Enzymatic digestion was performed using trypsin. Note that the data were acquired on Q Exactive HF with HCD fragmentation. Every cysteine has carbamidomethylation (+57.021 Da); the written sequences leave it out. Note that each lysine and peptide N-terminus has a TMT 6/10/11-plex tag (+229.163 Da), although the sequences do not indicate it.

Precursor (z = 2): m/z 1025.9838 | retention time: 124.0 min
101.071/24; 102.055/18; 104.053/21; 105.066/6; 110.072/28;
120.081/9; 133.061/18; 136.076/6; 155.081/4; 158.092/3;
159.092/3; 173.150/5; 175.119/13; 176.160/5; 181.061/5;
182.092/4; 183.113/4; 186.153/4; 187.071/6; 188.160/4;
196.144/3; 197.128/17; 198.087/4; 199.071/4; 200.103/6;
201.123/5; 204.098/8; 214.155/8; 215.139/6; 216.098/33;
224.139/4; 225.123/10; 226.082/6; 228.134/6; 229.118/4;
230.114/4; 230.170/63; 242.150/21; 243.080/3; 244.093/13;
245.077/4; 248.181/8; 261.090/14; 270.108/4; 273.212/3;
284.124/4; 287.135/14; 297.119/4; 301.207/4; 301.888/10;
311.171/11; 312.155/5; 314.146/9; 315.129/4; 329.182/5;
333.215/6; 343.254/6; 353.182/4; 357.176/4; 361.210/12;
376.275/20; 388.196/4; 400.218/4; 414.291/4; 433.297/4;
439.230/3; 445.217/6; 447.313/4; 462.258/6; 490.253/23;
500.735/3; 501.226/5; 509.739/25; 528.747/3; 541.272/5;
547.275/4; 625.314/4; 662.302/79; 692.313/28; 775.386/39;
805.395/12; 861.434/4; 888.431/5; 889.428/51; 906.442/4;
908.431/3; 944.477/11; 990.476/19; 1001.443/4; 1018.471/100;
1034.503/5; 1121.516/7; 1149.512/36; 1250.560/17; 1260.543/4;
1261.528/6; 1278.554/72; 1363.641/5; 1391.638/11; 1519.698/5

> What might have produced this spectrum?
MEGDLNEMEIQLSQAN
Estimated probability: 99%

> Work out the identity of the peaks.
- b_7, 1018.471
- b_4, 662.302
- b_9, 1278.554
- cleaved tag, 230.170
- b_6, 889.428
- b_5, 775.386
- b_8, 1149.512
- internal SQ, 216.098
- imm. Q, 101.071
- b_2, 490.253
- internal IQ, 242.150
- imm. M, 104.053
- a_7, 990.476
- y_1, 133.061
- imm. E, 102.055
- a_9, 1250.560
- internal EM, 261.090
- internal SQA, 287.135
- internal NE, 244.093
- b_1, 361.210
- b_10, 1391.638
- internal QLS-H2O, 311.171
- y_3-H2O, 314.146
- y_2, 204.098
- internal IQ-CO, 214.155
- a_8, 1121.516
- internal LN, 228.134
- a_1, 333.215
- a_2, 462.258
- b_9-NH3, 1261.528
- internal NE-H2O, 226.082
- internal QA, 200.103
- y_2-NH3, 187.071
- internal QLS, 329.182
- internal LS, 201.123
- b_11, 1519.698
- a_10, 1363.641
- a_6, 861.434
- b_9-H2O, 1260.543
- internal SQ-H2O, 198.087
- internal LSQA, 400.218
- y_3-NH3, 315.129
- internal LS-H2O, 183.113
- b_3, 547.275
- internal DL, 229.118
- b_7-NH3, 1001.443
- internal LNE, 357.176
- internal EM-H2O, 243.080